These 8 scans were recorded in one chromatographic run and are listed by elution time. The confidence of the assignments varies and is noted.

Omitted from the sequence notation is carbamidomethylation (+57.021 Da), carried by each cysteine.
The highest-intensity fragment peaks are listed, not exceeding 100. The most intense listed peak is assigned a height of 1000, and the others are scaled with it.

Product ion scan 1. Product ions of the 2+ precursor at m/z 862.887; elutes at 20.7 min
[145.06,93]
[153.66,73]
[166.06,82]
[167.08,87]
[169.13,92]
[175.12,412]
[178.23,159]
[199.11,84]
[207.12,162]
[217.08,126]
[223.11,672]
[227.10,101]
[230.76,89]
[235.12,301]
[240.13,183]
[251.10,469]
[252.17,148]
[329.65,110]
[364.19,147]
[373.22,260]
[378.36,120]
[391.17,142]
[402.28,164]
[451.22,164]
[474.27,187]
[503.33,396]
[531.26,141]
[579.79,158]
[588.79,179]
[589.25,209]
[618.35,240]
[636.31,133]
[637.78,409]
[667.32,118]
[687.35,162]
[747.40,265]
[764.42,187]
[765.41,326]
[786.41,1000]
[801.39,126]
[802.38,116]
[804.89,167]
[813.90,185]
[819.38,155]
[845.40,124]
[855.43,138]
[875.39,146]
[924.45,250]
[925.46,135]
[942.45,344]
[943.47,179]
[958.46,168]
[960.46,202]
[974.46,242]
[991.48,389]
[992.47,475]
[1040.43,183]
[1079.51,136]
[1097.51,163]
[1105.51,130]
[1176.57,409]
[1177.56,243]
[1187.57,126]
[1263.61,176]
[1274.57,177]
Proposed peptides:
#1 SYISPHSS(+79.97)PSQTPTR | 95%
Chemical formula: C70H110N21O28P; Source protein: Autophagy related 2B (Atg2b, A0A1Y7VNP1); Residues: 415-429
Marked peaks: 786.41 y7, 223.11 a2, 251.10 b2, 175.12 y1, 1176.57 y11-H3PO4, 637.78 y11^2, 942.45 y9-H3PO4, 235.12 int PH, 373.22 y3, 589.25 y10^2, 474.27 y4, 813.90 p-H3PO4^2, 1040.43 y9, 588.79 y11-H3PO4^2, 1274.57 y11, 1263.61 y12-H3PO4, 451.22 b4, 207.12 int PH-CO, 819.38 y14^2, 364.19 b3, 855.43 y8-H3PO4, 1079.51 y10-H3PO4, 667.32 b6-H2O, 199.11 int TP

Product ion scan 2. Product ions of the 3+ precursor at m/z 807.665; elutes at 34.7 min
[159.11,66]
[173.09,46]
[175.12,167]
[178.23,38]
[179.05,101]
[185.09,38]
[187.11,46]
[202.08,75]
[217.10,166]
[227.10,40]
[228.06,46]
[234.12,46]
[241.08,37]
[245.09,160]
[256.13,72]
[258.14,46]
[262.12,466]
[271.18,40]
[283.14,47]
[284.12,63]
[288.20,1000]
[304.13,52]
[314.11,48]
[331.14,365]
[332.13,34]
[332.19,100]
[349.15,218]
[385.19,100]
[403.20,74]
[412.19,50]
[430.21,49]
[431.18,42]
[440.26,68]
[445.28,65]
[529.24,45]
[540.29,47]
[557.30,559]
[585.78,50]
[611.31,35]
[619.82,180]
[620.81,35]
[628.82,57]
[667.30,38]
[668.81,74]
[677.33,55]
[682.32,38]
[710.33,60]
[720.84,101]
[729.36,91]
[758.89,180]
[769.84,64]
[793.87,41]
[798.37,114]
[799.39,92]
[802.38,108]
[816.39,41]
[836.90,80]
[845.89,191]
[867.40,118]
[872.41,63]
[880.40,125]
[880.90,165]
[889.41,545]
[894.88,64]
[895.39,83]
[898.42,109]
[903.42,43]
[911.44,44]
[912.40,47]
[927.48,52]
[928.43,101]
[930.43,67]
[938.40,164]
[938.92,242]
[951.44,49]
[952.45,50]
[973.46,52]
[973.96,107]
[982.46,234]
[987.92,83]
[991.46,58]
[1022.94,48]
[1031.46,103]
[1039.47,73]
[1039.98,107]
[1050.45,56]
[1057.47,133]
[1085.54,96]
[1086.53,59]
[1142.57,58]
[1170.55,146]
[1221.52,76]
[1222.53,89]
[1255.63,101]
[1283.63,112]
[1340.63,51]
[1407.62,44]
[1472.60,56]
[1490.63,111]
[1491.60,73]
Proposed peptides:
#1 FNSVSSYS(+79.97)DS(+79.97)RKSSGDGPDLR | 85%
Chemical formula: C93H147N29O43P2; Source protein: Nitric oxide synthase 1 (Nos1, Q9Z0J4); Residues: 845-865
Marked peaks: 288.20 y2, 557.30 y5, 262.12 b2, 331.14 b3-H2O, 349.15 b3, 175.12 y1, 938.40 y17-H3PO4^2, 245.09 b2-NH3, 798.37 y8-H2O, 729.36 y7, 987.92 y18-H3PO4^2, 895.39 y16-H3PO4^2 iso1, 894.88 y16-H3PO4^2, 769.84 y14-H3PO4^2, 628.82 y12-H3PO4^2, 430.21 b4-H2O, 234.12 a2, 903.42 y9, 816.39 y8, 271.18 y2-NH3

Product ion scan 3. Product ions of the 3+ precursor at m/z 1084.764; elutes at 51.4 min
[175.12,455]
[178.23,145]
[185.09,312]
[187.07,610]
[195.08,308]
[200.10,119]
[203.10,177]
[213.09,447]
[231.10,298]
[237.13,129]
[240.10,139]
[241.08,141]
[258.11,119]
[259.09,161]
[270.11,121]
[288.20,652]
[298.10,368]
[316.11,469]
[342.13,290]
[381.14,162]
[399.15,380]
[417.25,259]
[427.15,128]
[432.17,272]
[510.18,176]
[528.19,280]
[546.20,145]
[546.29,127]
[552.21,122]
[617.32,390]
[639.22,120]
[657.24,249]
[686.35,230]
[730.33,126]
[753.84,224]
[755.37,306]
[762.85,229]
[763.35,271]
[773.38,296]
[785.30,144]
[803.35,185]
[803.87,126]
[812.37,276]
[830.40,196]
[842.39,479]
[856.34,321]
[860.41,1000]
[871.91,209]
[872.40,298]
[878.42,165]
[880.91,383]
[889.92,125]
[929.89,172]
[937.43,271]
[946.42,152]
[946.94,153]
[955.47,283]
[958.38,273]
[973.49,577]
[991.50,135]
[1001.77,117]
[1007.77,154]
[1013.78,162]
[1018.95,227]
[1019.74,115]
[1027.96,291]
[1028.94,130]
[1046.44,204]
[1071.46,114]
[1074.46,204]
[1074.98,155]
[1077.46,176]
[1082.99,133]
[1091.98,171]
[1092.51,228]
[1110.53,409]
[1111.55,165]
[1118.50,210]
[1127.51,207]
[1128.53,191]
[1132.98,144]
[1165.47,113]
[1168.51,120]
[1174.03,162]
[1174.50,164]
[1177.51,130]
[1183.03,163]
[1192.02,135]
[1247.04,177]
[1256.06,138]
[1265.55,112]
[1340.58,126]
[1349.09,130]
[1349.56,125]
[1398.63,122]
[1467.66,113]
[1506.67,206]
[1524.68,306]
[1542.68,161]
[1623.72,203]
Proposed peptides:
#1 ETEGEEQAQYMHVGS(+79.97)CQHLSSS(+79.97)AEELR | 60%
#2 ETEGEEQAQY(+79.97)MHVGSCQHLSSS(+79.97)AEELR | 30%
#3 ETEGEEQAQYMHVGS(+79.97)CQHLSS(+79.97)SAEELR | 5%
These differ only in where the modification sits.
Source protein: Potassium voltage-gated channel subfamily A member 3 (Kcna3, P16390); Residues: 443-469
Marked peaks for the leading candidate: 860.41 y8-H3PO4, 288.20 y2, 973.49 y9-H3PO4, 316.11 int EGE, 175.12 y1, 213.09 b2-H2O, 617.32 y5, 399.15 b4-H2O, 298.10 int EGE-H2O, 856.34 b8-H2O, 231.10 b2, 773.38 y7-H3PO4, 342.13 b3-H2O, 528.19 b5-H2O, 958.38 y8, 432.17 int YMH, 417.25 y3, 657.24 b6-H2O, 686.35 y6-H3PO4, 203.10 a2, 929.89 y16-H3PO4^2, 546.20 b5, 785.30 b7-H2O, 546.29 y4, 1398.63 y12-H3PO4, 1071.46 y9, 1165.47 b10

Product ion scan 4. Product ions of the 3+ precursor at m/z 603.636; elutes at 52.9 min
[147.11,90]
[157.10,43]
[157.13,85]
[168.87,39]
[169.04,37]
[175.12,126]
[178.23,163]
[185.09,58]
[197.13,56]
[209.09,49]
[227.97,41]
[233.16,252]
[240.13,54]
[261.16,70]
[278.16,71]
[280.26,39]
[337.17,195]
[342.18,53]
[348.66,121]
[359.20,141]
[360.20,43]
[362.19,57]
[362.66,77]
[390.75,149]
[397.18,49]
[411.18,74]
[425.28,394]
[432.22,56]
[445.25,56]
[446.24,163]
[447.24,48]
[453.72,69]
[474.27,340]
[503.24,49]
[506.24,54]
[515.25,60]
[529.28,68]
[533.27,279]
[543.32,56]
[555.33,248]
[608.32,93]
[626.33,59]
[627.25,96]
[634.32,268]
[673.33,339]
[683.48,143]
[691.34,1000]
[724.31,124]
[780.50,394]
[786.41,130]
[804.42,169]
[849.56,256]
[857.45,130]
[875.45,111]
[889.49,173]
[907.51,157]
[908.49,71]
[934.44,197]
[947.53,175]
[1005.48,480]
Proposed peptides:
#1 KFSS(+79.97)PPPLAIGTSSPSR | 80%
#2 KFS(+79.97)SPPPLAIGTSSPSR | 20%
These differ only in where the modification sits.
Source protein: Ras-specific guanine nucleotide-releasing factor 1 (Rasgrf1, P27671); Residues: 724-740
Marked peaks for the leading candidate: 691.34 y7, 1005.48 b9, 673.33 y7-H2O, 533.27 y5, 634.32 y6, 934.44 b8, 337.17 y7-H2O^2, 804.42 y8, 446.24 y4, 907.51 b9-H3PO4, 359.20 y3, 786.41 y8-H2O, 857.45 y9-H2O, 175.12 y1, 724.31 b6, 875.45 y9, 627.25 b5, 362.66 b6^2, 411.18 b7^2, 529.28 b5-H3PO4, 515.25 y5-H2O, 626.33 b6-H3PO4, 185.09 int SP, 362.19 b7-H3PO4^2, 432.22 b4-H3PO4, 342.18 y3-NH3, 503.24 b9^2, 157.10 int SP-CO

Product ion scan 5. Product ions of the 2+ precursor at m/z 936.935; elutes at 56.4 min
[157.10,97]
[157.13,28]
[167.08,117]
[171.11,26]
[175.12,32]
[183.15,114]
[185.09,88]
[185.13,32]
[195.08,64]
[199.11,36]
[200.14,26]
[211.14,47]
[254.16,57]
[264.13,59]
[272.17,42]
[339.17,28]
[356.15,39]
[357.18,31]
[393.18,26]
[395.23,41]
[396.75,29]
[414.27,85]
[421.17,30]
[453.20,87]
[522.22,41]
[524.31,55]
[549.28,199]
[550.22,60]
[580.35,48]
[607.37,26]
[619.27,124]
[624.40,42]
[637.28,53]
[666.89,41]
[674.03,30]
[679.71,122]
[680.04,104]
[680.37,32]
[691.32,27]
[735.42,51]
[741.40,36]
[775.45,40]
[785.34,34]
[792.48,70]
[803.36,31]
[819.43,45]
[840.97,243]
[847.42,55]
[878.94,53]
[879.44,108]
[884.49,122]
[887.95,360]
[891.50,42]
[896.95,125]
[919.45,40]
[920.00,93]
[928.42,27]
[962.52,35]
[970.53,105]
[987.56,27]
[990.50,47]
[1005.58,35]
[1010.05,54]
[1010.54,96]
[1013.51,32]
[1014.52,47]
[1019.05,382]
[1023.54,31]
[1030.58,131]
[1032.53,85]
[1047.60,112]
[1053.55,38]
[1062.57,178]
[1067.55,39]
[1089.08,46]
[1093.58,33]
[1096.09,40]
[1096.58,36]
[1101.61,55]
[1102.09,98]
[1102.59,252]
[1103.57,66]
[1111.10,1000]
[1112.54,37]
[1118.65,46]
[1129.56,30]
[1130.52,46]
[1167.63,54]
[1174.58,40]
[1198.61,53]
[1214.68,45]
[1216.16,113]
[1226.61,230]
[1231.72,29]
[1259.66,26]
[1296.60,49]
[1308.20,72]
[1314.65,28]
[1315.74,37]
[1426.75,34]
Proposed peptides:
#1 RPPES(+79.97)PPIVEEWNSR | 90%
Chemical formula: C79H122N23O28P; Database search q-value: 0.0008
Marked peaks: 887.95 p-H3PO4^2, 1226.61 y10, 549.28 b5-H3PO4, 254.16 b2, 1112.54 y9-NH3, 175.12 y1, 1129.56 y9, 691.32 y5, 928.42 p-NH3^2

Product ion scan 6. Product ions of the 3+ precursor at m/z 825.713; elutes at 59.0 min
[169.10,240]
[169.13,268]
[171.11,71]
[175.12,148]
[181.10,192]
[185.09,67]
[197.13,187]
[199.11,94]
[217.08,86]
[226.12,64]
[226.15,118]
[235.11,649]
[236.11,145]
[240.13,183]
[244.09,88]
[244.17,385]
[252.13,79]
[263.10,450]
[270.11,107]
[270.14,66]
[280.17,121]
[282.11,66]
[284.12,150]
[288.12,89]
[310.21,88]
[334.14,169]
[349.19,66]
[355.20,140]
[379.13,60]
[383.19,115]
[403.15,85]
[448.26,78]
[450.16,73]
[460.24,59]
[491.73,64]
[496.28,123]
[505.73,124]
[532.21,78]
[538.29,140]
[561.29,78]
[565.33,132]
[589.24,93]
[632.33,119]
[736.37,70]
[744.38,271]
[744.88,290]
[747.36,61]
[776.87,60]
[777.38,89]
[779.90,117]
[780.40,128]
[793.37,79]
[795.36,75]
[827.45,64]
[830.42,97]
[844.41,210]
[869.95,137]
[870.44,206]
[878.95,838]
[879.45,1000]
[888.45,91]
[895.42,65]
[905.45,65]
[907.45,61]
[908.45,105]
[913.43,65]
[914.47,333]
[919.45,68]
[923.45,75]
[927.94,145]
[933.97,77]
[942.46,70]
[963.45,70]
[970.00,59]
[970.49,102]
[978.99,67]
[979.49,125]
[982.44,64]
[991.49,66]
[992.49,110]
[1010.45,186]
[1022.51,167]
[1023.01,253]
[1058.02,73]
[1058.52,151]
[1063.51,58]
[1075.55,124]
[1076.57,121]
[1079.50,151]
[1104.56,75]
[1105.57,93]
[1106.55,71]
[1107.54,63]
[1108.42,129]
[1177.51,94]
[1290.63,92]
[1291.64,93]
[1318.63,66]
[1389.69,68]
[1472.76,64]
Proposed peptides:
#1 DFASEAPTAPLSDACPLS(+79.97)PHRR | 99%
Chemical formula: C102H160N31O37PS; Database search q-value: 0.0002
Marked peaks: 879.45 y16-H3PO4^2 iso1, 878.95 y16-H3PO4^2, 235.11 a2, 263.10 b2, 914.47 y17-H3PO4^2, 744.88 y13-H3PO4^2 iso1, 744.38 y13-H3PO4^2, 1023.01 y19-H3PO4^2 iso1, 334.14 b3, 1022.51 y19-H3PO4^2, 1058.52 y20-H3PO4^2 iso1, 175.12 y1, 927.94 y16^2, 538.29 y9-H3PO4^2, 565.33 y4, 780.40 y14-H3PO4^2 iso1, 979.49 y18-H3PO4^2 iso1, 1075.55 y9-H3PO4, 779.90 y14-H3PO4^2, 270.11 int ASE-H2O, 830.42 y15-H3PO4^2, 288.12 int ASE, 252.13 int APT-H2O, 793.37 y13^2, 532.21 b5-H2O, 1058.02 y20-H3PO4^2, 963.45 y17^2, 942.46 y7, 978.99 y18-H3PO4^2, 270.14 int APT

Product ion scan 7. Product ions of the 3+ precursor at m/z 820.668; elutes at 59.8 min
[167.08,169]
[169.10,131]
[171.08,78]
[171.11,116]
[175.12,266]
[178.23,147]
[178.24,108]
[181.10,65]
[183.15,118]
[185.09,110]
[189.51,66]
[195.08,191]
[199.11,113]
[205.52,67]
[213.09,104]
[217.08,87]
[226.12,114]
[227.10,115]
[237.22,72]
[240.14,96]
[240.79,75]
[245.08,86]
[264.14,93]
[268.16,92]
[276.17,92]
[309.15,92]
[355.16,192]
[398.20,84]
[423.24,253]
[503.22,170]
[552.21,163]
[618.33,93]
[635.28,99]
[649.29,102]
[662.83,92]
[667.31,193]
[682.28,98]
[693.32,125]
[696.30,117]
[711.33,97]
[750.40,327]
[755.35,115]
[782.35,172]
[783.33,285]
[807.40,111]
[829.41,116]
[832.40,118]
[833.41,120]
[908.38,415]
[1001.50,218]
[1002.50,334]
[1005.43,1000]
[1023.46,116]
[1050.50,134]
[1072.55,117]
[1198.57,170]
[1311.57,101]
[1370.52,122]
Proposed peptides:
#1 TPSDTGHSPIGFCPGS(+79.97)DEDFTR | 90%
Chemical formula: C100H147N28O41PS; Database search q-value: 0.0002; Source protein: Syntabulin (Sybu, Q8BHS8); Residues: 96-117
Marked peaks: 1005.43 y9-H3PO4, 908.38 y8-H3PO4, 783.33 b8, 175.12 y1, 423.24 y3, 667.31 y5, 503.22 y9-H3PO4^2, 552.21 y9^2, 1050.50 b11, 696.30 b7, 171.11 a2, 199.11 b2, 649.29 y5-H2O, 268.16 int PIG, 276.17 y2, 181.10 b2-H2O

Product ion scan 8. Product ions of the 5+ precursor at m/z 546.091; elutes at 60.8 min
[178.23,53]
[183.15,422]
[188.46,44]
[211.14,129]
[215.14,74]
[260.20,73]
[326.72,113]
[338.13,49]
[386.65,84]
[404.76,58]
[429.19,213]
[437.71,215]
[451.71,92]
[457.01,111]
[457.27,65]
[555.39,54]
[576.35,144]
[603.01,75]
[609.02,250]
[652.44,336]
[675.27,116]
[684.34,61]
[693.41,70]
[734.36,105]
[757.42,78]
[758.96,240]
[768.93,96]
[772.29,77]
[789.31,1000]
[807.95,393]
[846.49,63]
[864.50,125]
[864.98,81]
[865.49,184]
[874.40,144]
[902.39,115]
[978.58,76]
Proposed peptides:
#1 SSNRDDNLPLTEAVRPKT(+79.97)PPVVIK | 85%
Chemical formula: C115H197N34O40P; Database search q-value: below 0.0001; Source protein: Synapse-associated protein 1 (Syap1, Q9D5V6); Residues: 245-268
Marked peaks: 789.31 b7, 183.15 int LP-CO, 807.95 y14^2, 652.44 y6, 609.02 y16^3, 758.96 y14-H3PO4^2, 874.40 a8, 211.14 int LP, 864.50 y15^2, 675.27 b6, 902.39 b8, 326.72 y6^2, 451.71 b8^2, 386.65 b7-NH3^2, 757.42 y13^2, 772.29 b7-NH3, 215.14 int LT, 260.20 y2, 555.39 y5

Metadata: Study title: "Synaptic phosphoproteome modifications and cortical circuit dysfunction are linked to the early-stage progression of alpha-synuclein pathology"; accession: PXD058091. The sample originates from Mus musculus. Recorded for this sample: strain: C57; material: sensorimotor cortex homogenate; treatment: alpha-synuclein preformed fibrils; time: 3 months post-injection; extract: phosphopeptide enrichment (PolyMAC). Proteins were digested with trypsin. Fragmentation by HCD; spectra measured on Orbitrap Fusion Lumos.